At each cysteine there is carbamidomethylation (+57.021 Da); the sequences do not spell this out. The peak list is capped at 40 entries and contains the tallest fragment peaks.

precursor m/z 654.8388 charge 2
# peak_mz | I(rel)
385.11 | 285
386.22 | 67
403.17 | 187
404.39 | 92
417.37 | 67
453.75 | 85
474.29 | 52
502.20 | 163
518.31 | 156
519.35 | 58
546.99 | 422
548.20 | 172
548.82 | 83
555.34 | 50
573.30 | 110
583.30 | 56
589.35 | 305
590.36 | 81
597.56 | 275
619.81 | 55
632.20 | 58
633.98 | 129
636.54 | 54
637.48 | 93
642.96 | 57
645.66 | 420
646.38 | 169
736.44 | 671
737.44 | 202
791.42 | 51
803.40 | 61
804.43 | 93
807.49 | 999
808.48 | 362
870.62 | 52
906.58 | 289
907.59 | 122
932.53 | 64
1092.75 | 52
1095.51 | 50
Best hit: DTWVAFATNKR (99%)
Modifications: none
Chemical formula: C59H89N17O17
Precursor error: +0.6 ppm
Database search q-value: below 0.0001
Organism: Staphylococcus aureus
Peak labels: 385.11 [b3-H2O]; 386.22 [b3-H2O isotope]; 403.17 [b3]; 417.37 [y3]; 453.75 [y8++]; 474.29 [a4]; 502.20 [b4]; 518.31 [y4]; 519.35 [y4 isotope]; 546.99 [y9++]; 555.34 [b5-H2O]; 573.30 [b5]; 589.35 [y5]; 590.36 [y5 isotope]; 597.56 [y10++]; 645.66 [precursor-H2O++]; 736.44 [y6]; 737.44 [y6 isotope]; 791.42 [b7]; 807.49 [y7]; 808.48 [y7 isotope]; 906.58 [y8]; 907.59 [y8 isotope]; 1092.75 [y9]

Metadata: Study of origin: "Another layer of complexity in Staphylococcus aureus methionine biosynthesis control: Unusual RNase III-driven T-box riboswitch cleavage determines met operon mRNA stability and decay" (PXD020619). Species: Staphylococcus aureus subsp. aureus str. Newman. Experimental condition: strain: Newman; material: cells; medium: chemically defined medium without methionine; treatment: methionine addition after methionine deprivation; dose: 10 mM methionine; time: 240 min after methionine addition; method: Orbitrap Elite, label-free. Cleavage enzyme: trypsin. The fragments were produced by CID. Expect fragment mass errors of up to 0.5 m/z.